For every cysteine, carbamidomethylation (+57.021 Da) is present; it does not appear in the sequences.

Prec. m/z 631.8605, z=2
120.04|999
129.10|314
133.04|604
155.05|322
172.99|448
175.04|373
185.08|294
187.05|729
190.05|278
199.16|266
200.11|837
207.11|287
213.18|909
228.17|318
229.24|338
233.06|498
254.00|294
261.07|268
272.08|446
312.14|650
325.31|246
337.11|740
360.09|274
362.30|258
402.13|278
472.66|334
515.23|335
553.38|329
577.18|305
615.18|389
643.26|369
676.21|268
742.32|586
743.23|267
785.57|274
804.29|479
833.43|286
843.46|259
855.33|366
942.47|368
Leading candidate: IVVFPVGTIFGN
Certainty: 0.99
Modifications: none
Formula: C62H95N13O15
Calculated monoisotopic mass: 1261.7071 Da
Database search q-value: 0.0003
Neutral mass: 1261.706 Da
Peak labels:
y1 +N	133.04
y2 +G	190.05
y3 +F	337.11
y8	804.29
b2 +IV	213.18
b3 +V	312.14
a2	185.08
imm(F)	120.04

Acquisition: Species listed for the study: Drosophila melanogaster and Homo sapiens. Conditions of this sample: strain: S2. The proteins were cleaved with trypsin. Spectra from Orbitrap Fusion. MS2 resolution: low (0.5 m/z tolerance).